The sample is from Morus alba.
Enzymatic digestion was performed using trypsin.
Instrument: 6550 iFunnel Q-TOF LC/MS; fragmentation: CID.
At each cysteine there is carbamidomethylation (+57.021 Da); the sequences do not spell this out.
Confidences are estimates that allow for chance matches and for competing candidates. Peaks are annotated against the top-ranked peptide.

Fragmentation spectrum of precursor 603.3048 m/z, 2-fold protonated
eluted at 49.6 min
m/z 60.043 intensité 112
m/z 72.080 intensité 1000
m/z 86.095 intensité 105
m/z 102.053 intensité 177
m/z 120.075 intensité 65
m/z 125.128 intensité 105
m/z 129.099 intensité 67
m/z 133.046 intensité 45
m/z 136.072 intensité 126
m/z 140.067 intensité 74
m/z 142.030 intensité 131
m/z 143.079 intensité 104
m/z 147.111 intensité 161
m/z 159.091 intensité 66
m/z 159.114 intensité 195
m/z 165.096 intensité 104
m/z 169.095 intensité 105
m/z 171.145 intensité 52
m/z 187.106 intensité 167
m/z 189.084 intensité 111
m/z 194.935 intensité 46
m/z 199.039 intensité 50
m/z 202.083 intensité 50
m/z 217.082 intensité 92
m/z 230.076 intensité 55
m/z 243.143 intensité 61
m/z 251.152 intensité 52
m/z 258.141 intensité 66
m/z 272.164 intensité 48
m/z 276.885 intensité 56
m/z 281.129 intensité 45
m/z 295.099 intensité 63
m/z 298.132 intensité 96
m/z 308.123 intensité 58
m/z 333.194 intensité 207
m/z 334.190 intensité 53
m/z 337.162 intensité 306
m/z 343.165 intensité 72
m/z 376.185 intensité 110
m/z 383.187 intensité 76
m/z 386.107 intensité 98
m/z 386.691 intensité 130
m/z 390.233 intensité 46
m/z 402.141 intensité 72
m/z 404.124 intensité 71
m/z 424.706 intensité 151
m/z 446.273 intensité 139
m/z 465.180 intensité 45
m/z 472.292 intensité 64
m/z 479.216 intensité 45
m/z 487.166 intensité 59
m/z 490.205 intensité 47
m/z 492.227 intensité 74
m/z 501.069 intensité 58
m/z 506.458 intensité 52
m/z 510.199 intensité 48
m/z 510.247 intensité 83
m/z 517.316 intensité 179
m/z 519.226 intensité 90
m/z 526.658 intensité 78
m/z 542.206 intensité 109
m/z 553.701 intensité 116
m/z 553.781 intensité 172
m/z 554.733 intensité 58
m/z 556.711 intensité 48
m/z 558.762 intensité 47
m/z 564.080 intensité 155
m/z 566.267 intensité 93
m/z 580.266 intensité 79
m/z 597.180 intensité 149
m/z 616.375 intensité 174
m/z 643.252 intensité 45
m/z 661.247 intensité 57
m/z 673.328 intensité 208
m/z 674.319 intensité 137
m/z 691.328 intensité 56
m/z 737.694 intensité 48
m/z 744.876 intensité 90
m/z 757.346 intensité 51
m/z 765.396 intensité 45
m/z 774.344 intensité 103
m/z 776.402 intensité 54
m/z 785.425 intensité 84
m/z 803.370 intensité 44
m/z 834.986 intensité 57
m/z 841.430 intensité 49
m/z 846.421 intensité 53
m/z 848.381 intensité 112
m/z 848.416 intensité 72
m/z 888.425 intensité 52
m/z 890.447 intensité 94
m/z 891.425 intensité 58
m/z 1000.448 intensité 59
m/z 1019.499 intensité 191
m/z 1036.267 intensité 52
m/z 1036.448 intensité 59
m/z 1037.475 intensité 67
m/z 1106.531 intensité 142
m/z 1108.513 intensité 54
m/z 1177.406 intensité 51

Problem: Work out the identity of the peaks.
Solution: [(147.11, "y1 +K"), (333.19, "y2 +W"), (446.27, "y3 +I"), (517.32, "y4 +A"), (616.38, "y5 +V"), (776.40, "y6 +C"), (890.45, "y7 +N"), (1019.50, "y8 +E"), (510.25, "y8^2"), (1106.53, "y9 +S"), (187.11, "b2 +VS"), (169.10, "b2-H2O"), (298.13, "b3-H2O"), (159.11, "a2"), (60.04, "imm. S"), (72.08, "imm. V"), (86.10, "imm. L/I"), (102.05, "imm. E"), (159.09, "imm. W")]

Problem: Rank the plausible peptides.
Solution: VSENCVAIWK
Match probability: 99%

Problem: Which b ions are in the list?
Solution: b2.